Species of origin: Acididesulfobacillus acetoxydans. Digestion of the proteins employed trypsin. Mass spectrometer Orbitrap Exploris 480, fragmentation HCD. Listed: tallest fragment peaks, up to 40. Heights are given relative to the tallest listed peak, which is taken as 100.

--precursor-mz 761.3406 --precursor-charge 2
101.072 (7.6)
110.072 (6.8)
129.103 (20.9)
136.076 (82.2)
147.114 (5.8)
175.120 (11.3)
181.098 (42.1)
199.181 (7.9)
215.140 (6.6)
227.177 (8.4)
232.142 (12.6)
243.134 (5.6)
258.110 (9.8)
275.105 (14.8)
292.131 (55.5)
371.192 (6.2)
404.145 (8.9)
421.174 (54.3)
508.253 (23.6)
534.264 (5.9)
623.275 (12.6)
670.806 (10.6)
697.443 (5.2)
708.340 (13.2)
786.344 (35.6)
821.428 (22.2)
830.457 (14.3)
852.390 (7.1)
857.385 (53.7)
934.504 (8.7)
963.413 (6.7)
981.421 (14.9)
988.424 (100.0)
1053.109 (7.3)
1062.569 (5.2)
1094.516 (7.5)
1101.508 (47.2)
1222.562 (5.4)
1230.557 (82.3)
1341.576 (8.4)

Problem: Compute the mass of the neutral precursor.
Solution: From (m/z − 1.00728) × 2 we get 1520.667 Da.

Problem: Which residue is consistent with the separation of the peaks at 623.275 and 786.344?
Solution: Subtraction gives 163.069, which matches the residue mass of tyrosine (Y) (163.063).

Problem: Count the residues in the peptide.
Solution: 12 amino acid residues.

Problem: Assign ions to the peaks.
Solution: y_1 +R = 175.120; y_2 +G = 232.142; y_4 +FE = 508.253; y_5 +D = 623.275; y_6 +Y = 786.344; y_7 +A = 857.385; y_8 +M = 988.424; y_9 +I = 1101.508; y_10 +E = 1230.557; b_2 +YQ = 292.131; b_3 +E = 421.174; b_4 +I = 534.264; y_11-NH3 = 1341.576; y_11-H2O^2 = 670.806; b_2-NH3 = 275.105; b_3-NH3 = 404.145; int(EI-CO) = 215.140; int(EI) = 243.134; int(QE) = 258.110; int(QEI) = 371.192; imm(Q) = 101.072; imm(Y) = 136.076

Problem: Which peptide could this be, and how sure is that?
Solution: YQEIMAYDFEGR [very high, 99%]